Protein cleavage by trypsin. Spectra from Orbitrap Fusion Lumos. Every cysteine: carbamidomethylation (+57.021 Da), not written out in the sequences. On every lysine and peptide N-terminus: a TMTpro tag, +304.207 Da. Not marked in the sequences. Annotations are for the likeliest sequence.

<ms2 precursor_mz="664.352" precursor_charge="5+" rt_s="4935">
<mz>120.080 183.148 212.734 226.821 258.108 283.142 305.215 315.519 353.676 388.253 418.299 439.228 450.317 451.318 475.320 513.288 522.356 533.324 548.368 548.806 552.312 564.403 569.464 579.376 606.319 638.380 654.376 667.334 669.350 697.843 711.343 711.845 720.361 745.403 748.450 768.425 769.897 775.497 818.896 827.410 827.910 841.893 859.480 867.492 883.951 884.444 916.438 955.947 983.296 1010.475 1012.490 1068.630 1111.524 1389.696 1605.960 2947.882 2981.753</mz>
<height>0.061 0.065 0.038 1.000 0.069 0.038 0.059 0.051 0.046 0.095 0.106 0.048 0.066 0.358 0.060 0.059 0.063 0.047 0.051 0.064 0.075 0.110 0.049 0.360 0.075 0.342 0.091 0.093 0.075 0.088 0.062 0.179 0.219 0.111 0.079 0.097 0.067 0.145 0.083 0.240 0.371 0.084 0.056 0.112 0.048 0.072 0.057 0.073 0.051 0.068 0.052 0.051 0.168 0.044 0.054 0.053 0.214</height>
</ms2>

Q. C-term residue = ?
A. It is lysine (K).

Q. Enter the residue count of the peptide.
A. Residues: 25.

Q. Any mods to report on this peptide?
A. No, there is none to report.

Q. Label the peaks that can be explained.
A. 451.318 y1+, 522.356 y2+, 579.376 y3+, 775.497 y5+, 388.253 y5++, 418.299 b1+, 513.288 b7++, 548.806 b8++, 606.319 b9++, 720.361 b11++, 769.897 b12++, 827.410 b13++, 883.951 b14++, 711.845 b11-NH3++, 818.896 b13-NH3++, 1389.696 b23-H2O++, 120.080 F immonium, 305.215 cleaved tag, 827.910 b13++ isotope

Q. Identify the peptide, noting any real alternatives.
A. IINGGEHADNNVDIQEFMIQPVGAK (confidence 99%)

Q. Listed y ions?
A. y1, y2, y3 and y5.